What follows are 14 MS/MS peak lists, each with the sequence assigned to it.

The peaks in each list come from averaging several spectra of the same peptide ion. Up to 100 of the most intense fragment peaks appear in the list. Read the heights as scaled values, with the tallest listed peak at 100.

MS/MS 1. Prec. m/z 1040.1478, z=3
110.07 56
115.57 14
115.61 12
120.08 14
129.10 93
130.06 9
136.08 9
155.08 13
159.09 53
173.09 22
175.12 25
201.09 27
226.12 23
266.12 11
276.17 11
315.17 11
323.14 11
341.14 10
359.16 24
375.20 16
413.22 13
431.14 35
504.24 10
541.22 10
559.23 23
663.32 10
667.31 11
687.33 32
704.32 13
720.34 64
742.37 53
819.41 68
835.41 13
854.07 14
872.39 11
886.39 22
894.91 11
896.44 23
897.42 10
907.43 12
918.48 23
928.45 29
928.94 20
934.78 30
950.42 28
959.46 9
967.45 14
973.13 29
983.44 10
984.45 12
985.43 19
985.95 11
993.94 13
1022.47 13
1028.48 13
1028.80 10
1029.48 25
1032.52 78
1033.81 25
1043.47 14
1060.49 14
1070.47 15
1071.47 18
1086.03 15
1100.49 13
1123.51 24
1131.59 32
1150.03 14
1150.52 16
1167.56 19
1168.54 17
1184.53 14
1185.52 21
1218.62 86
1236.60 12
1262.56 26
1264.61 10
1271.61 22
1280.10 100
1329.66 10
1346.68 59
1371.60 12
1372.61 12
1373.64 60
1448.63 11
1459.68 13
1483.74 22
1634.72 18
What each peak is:
  175.12 y1 +R
  276.17 y2 +T
  413.22 y3 +H
  663.32 y5 +SY
  720.34 y6 +G
  819.41 y7 +V
  918.48 y8 +V
  1032.52 y9 +N
  1131.59 y10 +V
  1218.62 y11 +S
  1346.68 y12 +Q
  1483.74 y13 +H
  742.37 y13^2
  835.41 y14^2 +W
  928.45 y15^2 +W
  1029.48 y17^2 +SD
  1086.03 y18^2 +L
  1167.56 y19^2 +Y
  1459.68 y24^2
  201.09 b2 +AE
  431.14 b4 +N[Deamidated]D
  559.23 b5 +K
  1150.52 b19^2
  1329.66 y12-NH3
  1271.61 y21-H2O^2
  541.22 b5-H2O
  1043.47 b9-H2O
  173.09 a2
  266.12 int. HQ
  315.17 int. QSV
  359.16 int. N[Deamidated]DK
  110.07 immonium H
  136.08 immonium Y
  159.09 immonium W
  928.94 y15^2 isotope
Top hit: AEN[Deamidated]DKPQ[Deamidated]YLSDWWHQSVNVVGSYHTR [confident]

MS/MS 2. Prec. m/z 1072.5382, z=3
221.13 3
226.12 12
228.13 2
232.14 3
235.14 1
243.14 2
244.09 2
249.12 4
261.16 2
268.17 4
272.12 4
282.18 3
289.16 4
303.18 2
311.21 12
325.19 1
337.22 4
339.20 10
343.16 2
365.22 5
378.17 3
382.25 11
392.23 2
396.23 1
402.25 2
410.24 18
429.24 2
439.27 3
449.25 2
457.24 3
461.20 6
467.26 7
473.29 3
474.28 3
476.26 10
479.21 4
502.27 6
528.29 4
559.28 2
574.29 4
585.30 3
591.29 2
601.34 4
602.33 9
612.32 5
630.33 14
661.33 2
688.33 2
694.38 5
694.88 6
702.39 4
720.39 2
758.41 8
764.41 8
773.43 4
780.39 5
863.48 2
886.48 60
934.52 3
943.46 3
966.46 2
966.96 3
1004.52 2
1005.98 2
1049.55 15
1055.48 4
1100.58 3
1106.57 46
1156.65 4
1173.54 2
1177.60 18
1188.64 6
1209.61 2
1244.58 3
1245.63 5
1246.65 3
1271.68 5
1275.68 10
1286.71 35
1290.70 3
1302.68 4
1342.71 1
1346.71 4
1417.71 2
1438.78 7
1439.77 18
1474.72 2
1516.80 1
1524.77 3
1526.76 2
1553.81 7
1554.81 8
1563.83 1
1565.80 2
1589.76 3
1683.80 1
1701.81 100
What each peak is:
  289.16 y2 +NR
  402.25 y3 +I
  473.29 y4 +A
  601.34 y5 +Q
  764.41 y6 +Y
  863.48 y7 +V
  934.52 y8 +A
  1049.55 y9 +D
  1302.68 y12 +GPV
  1417.71 y13 +N[Deamidated]
  1474.72 y14 +G
  1589.76 y15 +N[Deamidated]
Top hit: AAVKLAC[Carbamidomethyl]GEEVKAEVAN[Deamidated]GN[Deamidated]GPVDAVYQAINR [probable]

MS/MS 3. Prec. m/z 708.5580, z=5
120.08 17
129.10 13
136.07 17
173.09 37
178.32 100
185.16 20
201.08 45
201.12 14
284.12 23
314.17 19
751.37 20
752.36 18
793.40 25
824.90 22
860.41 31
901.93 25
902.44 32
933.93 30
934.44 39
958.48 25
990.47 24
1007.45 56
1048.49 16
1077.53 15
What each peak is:
  751.37 y12^2
  824.90 y13^2 +F
  860.41 y14^2 +A
  933.93 y15^2 +M[Oxidation]
  990.47 y16^2 +I
  201.08 b2 +AE
  314.17 b3 +I
  129.10 y1-H2O
  201.12 y2-NH3
  1077.53 y9-CH4SO
  901.93 y15-CH4SO^2
  958.48 y16-CH4SO^2
  173.09 a2
  284.12 int. PAD
  120.08 immonium F
  902.44 y15-CH4SO^2 isotope
  934.44 y15^2 isotope
Top hit: AEIVAGSEHIVPADAVIM[Oxidation]AFGFRPHNM[Oxidation]EWLAK [probable]

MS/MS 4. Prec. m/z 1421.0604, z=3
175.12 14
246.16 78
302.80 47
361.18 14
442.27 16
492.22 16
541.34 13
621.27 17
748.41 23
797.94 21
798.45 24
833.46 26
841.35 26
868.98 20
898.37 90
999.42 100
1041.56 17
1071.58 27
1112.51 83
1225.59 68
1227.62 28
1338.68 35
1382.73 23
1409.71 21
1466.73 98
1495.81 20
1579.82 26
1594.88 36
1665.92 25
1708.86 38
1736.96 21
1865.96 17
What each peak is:
  175.12 y1 +R
  246.16 y2 +A
  361.18 y3 +D
  492.22 y4 +M
  621.27 y5 +E
  841.35 y7 +GY
  898.37 y8 +G
  999.42 y9 +T
  1112.51 y10 +L
  1225.59 y11 +L
  1338.68 y12 +L
  1409.71 y13 +A
  1466.73 y14 +G
  1579.82 y15 +I
  1708.86 y16 +E
  442.27 b5
  541.34 b6 +V
  1071.58 b11
  1382.73 b14 +PDV
  1495.81 b15 +L
  748.41 b15^2
  1594.88 b16 +V
  797.94 b16^2
  1665.92 b17 +A
  833.46 b17^2
  1736.96 b18 +A
  868.98 b18^2
  798.45 b16^2 isotope
Top hit: AGSLLVTSADRPDVLVAAC[Carbamidomethyl]LAAMNGVEIGALLLTGGYEMDAR [confident]

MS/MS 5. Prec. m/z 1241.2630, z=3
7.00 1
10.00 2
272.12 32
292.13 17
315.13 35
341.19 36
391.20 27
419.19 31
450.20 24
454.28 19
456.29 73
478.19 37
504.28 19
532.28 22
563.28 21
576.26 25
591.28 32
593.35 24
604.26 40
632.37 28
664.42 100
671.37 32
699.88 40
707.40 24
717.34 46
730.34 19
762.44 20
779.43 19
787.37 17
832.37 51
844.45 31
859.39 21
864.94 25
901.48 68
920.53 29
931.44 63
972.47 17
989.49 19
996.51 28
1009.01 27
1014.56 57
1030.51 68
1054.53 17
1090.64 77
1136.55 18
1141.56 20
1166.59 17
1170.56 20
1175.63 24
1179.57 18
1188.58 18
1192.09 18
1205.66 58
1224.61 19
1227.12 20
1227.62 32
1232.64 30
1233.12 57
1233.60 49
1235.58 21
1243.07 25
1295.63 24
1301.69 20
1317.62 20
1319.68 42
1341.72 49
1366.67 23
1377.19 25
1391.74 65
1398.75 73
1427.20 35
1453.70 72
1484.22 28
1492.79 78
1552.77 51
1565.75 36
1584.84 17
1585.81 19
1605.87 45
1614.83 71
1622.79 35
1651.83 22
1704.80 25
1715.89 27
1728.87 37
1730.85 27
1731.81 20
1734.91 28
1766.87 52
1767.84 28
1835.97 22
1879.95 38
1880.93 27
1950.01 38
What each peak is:
  456.29 y4
  593.35 y5 +H
  1585.81 y14
  996.51 y18^2
  1192.09 y21^2 +YID
  1227.62 y22^2 +A
  1427.20 y26^2
  1622.79 y29^2 +LYD
  315.13 b4
  478.19 b5 +Y
  591.28 b6 +L
  450.20 a5
  563.28 a6
  1235.58 precursor-NH3^3
Top hit: ADGAYLYDVDGKAYIDYVGSWGPMVLGHN[Deamidated]HPAIR [probable]

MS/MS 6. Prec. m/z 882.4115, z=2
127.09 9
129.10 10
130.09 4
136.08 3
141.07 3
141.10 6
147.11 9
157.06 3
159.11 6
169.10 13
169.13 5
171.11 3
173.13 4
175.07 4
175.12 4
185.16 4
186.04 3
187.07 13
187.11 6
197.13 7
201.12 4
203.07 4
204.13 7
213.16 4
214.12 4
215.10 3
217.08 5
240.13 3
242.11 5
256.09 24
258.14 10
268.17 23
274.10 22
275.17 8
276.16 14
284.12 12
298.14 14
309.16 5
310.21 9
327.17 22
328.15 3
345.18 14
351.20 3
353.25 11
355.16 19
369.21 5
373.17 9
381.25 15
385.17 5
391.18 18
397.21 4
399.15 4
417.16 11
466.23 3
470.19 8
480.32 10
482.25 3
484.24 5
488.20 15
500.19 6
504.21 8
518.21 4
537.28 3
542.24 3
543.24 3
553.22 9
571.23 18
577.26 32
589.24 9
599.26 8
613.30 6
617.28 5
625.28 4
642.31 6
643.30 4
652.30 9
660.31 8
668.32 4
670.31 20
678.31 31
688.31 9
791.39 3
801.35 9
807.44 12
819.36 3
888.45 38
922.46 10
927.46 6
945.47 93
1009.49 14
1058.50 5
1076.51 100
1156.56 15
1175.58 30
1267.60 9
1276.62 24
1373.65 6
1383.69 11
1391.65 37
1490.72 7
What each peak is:
  147.11 y1 +K
  276.16 y2 +E
  391.18 y3 +D
  577.26 y4 +W
  678.31 y5 +T
  791.39 y6 +L
  888.45 y7 +P
  945.47 y8 +G
  1076.51 y9 +M
  1175.58 y10 +V
  1276.62 y11 +T
  1391.65 y12 +D
  1490.72 y13 +V
  187.07 b2 +AN[Deamidated]
  274.10 b3 +S
  373.17 b4 +V
  488.20 b5 +D
  589.24 b6 +T
  688.31 b7 +V
  819.36 b8 +M
  1373.65 b13
  129.10 y1-H2O
  130.09 y1-NH3
  258.14 y2-H2O
  927.46 y8-H2O
  1058.50 y9-H2O
  256.09 b3-H2O
  355.16 b4-H2O
  470.19 b5-H2O
  571.23 b6-H2O
  670.31 b7-H2O
  345.18 a4
  660.31 a7
  159.11 int. SV-CO
  169.10 int. SV-H2O
  173.13 int. TV-CO
  175.07 int. N[Deamidated]S-CO
  187.11 int. SV
  201.12 int. TV
  203.07 int. N[Deamidated]S
  215.10 int. VD
  217.08 int. DT
  268.17 int. GPL
  369.21 int. GPLT
  417.16 int. N[Deamidated]SVD
  613.30 int. PLTWD
Top hit: AN[Deamidated]SVDTVMGPLTWDEK [confident]

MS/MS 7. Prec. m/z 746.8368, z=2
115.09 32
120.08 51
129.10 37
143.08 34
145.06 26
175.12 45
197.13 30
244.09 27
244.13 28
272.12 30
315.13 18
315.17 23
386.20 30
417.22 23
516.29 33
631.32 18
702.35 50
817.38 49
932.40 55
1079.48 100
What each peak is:
  175.12 y1 +R
  417.22 y3 +QN
  516.29 y4 +V
  631.32 y5 +N[Deamidated]
  702.35 y6 +A
  817.38 y7 +D
  932.40 y8 +D
  1079.48 y9 +F
  143.08 b2 +AA
  315.13 b4 +N[Deamidated]G
  115.09 a2
  244.09 int. AN[Deamidated]G
  272.12 int. N[Deamidated]GV
  120.08 immonium F
Top hit: AAN[Deamidated]GVFDDAN[Deamidated]VQNR [probable]; else AAN[Deamidated]GVFDDANVQN[Deamidated]R [unlikely]

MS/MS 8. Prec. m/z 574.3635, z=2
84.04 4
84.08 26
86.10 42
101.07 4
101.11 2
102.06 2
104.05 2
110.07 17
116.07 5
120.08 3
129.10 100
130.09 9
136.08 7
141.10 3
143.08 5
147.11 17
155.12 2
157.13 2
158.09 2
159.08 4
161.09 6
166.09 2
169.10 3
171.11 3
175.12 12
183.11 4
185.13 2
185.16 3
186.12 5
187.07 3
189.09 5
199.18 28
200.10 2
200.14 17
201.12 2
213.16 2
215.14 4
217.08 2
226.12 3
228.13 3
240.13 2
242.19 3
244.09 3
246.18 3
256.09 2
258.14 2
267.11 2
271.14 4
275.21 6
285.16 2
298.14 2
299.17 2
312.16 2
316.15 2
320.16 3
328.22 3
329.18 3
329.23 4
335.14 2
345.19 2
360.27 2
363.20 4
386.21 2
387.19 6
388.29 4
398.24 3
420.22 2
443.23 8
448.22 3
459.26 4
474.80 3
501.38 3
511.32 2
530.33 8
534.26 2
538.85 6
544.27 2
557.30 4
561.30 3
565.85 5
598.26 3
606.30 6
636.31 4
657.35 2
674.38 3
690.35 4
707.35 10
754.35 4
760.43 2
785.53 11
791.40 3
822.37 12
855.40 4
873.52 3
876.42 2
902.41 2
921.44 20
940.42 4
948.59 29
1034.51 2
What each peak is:
  147.11 y1 +K
  275.21 y2 +K
  388.29 y3 +L
  501.38 y4 +L
  785.53 y7 +GNI
  948.59 y8 +Y
  474.80 y8^2
  538.85 y9^2 +K
  200.14 b2 +AK
  363.20 b3 +Y
  420.22 b4 +G
  534.26 b5 +N
  760.43 b7 +IL
  873.52 b8 +L
  129.10 y1-H2O
  130.09 y1-NH3
  530.33 y9-NH3^2
  183.11 b2-NH3
  345.19 b3-H2O
  565.85 precursor-NH3^2
  285.16 int. GNI
  335.14 int. YGN
  398.24 int. GNIL
  448.22 int. YGNI
  84.08 immonium K-NH3
  86.10 immonium L/I
  101.11 immonium K
  136.08 immonium Y
Top hit: AKYGNILLKK [confident]

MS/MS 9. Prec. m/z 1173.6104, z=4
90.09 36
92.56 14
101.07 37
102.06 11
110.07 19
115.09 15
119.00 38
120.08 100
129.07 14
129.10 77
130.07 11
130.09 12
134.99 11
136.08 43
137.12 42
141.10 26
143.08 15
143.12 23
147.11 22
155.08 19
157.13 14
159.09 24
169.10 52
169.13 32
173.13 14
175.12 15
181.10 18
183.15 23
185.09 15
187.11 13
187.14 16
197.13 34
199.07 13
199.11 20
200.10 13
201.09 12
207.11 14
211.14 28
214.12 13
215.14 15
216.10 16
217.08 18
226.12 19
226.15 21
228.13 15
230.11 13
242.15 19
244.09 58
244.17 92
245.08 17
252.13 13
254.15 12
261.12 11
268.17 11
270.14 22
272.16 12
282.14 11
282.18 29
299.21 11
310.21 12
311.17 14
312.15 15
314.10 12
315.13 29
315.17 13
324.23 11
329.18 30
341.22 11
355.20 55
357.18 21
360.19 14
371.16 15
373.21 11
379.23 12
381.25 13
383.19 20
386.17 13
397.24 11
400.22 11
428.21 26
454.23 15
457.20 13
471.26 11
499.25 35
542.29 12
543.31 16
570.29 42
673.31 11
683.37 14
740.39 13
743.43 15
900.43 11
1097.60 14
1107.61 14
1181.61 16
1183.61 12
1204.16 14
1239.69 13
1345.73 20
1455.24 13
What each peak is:
  147.11 y1 +K
  244.17 y2 +P
  373.21 y3 +E
  187.11 y3^2
  543.31 y5 +AV
  272.16 y5^2
  743.43 y7 +SI
  1204.16 y21^2
  1239.69 y22^2 +A
  1345.73 y24^2 +PD
  129.07 b2 +AG
  244.09 b3 +D
  357.18 b4 +I
  428.21 b5 +A
  499.25 b6 +A
  570.29 b7 +A
  683.37 b8 +I
  740.39 b9 +G
  129.10 y1-H2O
  130.09 y1-NH3
  226.15 y2-H2O
  355.20 y3-H2O
  101.07 a2
  216.10 a3
  329.18 a4
  400.22 a5
  471.26 a6
  542.29 a7
  214.12 int. AAA
  242.15 int. AIG
  282.18 int. API
  299.21 int. GLK
  310.21 int. PVI
  324.23 int. PII
  397.24 int. PVIS
  102.06 immonium E
  120.08 immonium F
Top hit: AGDIAAAIGLKDVTTGDTLCDPDAPIILERMEFPEPVISIAVEPK [probable]

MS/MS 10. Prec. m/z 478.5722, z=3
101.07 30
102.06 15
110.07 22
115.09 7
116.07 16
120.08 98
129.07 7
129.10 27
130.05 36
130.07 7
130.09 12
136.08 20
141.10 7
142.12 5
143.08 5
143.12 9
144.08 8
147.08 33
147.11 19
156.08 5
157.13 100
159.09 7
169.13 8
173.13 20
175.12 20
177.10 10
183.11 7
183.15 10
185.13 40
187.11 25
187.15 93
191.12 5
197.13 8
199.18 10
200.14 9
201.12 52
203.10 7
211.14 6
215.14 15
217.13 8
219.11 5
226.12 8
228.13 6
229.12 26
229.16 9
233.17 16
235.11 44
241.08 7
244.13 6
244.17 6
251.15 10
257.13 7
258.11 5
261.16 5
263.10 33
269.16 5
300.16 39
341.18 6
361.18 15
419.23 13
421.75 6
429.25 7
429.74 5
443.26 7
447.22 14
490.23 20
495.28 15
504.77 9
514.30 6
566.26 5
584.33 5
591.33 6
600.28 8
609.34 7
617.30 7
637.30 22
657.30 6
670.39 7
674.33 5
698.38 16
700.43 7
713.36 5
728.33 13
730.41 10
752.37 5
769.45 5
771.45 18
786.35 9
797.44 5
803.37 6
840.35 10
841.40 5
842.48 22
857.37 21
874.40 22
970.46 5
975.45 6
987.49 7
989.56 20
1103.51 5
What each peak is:
  147.08 y1 +Q
  674.33 y5
  803.37 y6 +E
  874.40 y7 +A
  987.49 y8 +I
  185.13 b2 +AL
  300.16 b3 +D
  447.22 b4 +F
  129.07 y1-H2O
  130.05 y1-NH3
  257.13 y2-H2O
  258.11 y2-NH3
  657.30 y5-NH3
  857.37 y7-NH3
  970.46 y8-NH3
  157.13 a2
  419.23 a4
  101.07 immonium Q
  102.06 immonium E
  120.08 immonium F
Top hit: ALDFIAERENQQ [confident]

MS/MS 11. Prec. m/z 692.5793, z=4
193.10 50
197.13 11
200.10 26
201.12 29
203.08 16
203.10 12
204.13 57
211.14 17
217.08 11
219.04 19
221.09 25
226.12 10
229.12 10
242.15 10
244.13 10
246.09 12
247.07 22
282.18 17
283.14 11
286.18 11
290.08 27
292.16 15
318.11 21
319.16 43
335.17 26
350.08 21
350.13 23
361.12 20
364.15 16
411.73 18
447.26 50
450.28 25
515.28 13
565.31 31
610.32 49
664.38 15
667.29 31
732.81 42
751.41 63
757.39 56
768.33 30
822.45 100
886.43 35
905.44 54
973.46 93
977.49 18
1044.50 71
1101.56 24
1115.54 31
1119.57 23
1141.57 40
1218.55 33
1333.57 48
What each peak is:
  204.13 y2 +GK
  319.16 y3 +D
  447.26 y4 +K
  610.32 y5 +Y
  757.39 y6 +F
  886.43 y7 +E
  973.46 y8 +S
  1044.50 y9 +A
  1115.54 y10 +A
  1218.55 y11 +C
  1333.57 y12 +D
  667.29 y12^2
  732.81 y13^2 +M
  768.33 y14^2 +A
  200.10 b3 +AAG
  905.44 b9
  1119.57 b11 +IT
  1101.56 b11-H2O
  193.10 int. GY-CO
  201.12 int. DI-CO
  203.08 int. AM
  217.08 int. SE
  219.04 int. DC
  221.09 int. GY
  229.12 int. DI
  244.13 int. KD
  246.09 int. CAA
  247.07 int. MD
  286.18 int. TLA
  290.08 int. DCA
  292.16 int. YK
  318.11 int. AMD
  350.08 int. MDC
  350.13 int. GYE
  361.12 int. DCAA
  364.15 int. SEF
Top hit: AAGYELGKDITLAMDCAASEFYKDGK [confident]

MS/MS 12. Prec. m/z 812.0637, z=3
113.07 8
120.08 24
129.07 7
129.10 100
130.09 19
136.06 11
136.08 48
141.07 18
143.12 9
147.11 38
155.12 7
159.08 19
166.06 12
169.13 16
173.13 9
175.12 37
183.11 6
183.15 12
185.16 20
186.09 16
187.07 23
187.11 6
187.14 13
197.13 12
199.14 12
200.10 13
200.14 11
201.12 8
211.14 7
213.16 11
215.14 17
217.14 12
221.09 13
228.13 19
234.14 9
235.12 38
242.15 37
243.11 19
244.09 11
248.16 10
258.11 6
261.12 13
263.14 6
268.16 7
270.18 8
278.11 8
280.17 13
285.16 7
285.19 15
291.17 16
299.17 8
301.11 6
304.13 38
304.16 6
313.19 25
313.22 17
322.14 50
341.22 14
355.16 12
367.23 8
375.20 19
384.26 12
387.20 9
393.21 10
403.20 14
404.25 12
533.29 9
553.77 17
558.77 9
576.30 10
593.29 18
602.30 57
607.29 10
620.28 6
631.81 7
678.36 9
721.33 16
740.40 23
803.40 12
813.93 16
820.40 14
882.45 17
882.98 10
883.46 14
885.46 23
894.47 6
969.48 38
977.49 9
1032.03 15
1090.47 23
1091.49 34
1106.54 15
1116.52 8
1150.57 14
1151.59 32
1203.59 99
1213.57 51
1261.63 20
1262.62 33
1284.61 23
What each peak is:
  147.11 y1 +K
  234.14 y2 +S
  291.17 y3 +G
  404.25 y4 +I
  533.29 y5 +E
  977.49 y9
  1262.62 y12 +PST
  631.81 y12^2
  894.47 y17^2
  1032.03 y20^2 +SGM
  187.07 b2 +AD
  244.09 b3 +G
  129.10 y1-H2O
  130.09 y1-NH3
  885.46 y17-H2O^2
  159.08 a2
Top hit: ADGQSGMNLGLKPSTN[Deamidated]DTIEIGSK [probable]

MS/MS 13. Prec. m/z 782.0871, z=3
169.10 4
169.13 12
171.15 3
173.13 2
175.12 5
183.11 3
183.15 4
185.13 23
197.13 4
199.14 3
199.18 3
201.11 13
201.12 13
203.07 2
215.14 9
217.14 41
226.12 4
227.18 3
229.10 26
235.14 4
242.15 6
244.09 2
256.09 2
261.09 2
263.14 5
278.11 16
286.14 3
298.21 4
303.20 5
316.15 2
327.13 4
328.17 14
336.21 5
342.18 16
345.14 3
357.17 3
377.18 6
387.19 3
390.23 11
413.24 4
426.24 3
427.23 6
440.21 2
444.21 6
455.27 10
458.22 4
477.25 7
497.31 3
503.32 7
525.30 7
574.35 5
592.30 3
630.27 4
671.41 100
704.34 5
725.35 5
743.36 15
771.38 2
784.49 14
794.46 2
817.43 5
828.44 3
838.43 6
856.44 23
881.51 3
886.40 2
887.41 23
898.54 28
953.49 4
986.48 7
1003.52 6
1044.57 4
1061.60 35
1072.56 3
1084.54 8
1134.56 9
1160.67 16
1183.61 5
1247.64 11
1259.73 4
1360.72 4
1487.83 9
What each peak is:
  303.20 y3 +GVK
  390.23 y4 +S
  503.32 y5 +L
  574.35 y6 +A
  671.41 y7 +P
  336.21 y7^2
  784.49 y8 +I
  185.13 b2 +AI
  298.21 b3 +I
  413.24 b4 +D
  743.36 b8
  856.44 b9 +L
  953.49 b10 +P
  1084.54 b11 +M
  1183.61 b12 +V
  881.51 y9-H2O
  1044.57 y10-H2O
  725.35 b8-H2O
  838.43 b9-H2O
  828.44 a9
  244.09 int. ADG
  286.14 int. DGL
  316.15 int. IDS
  328.17 int. PMV
  342.18 int. LPM
  357.17 int. ADGL
  387.19 int. IDSA
  426.24 int. PALSG
  427.23 int. PMVV
  525.30 int. PALSGV
Top hit: AIIDSADGLPMVVYN[Deamidated]IPALSGVK [confident]

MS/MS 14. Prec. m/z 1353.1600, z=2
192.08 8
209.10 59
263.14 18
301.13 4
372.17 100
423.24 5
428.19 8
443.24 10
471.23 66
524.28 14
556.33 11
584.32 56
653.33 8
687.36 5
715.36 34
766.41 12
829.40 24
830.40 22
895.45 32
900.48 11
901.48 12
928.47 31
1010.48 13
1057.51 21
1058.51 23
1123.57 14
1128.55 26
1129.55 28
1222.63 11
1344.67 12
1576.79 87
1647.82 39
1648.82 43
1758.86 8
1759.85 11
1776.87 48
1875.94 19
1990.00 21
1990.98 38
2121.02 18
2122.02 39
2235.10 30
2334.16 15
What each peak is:
  423.24 y3 +TFR
  524.28 y4 +T
  653.33 y5 +E
  766.41 y6 +L
  895.45 y7 +E
  1010.48 y8 +D
  1123.57 y9 +I
  1222.63 y10 +V
  1576.79 y13 +PQE
  1647.82 y14 +A
  1776.87 y15 +E
  1875.94 y16 +V
  1990.98 y17 +N[Deamidated]
  2122.02 y18 +M
  2235.10 y19 +L
  2334.16 y20 +V
  209.10 b2 +AH
  372.17 b3 +Y
  471.23 b4 +V
  584.32 b5 +L
  715.36 b6 +M
  830.40 b7 +N[Deamidated]
  1058.51 b9 +VE
  1129.55 b10 +A
  1758.86 y15-H2O
  1759.85 y15-NH3
  443.24 a4
  556.33 a5
  687.36 a6
  1344.67 precursor-NH3^2
  263.14 int. YV
  301.13 int. HY
  1648.82 y14 isotope
Top hit: AHYVLMN[Deamidated]VEAPQEVIDELETTFR [confident]

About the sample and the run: Source organism: Escherichia coli. The fragmentation method was HCD.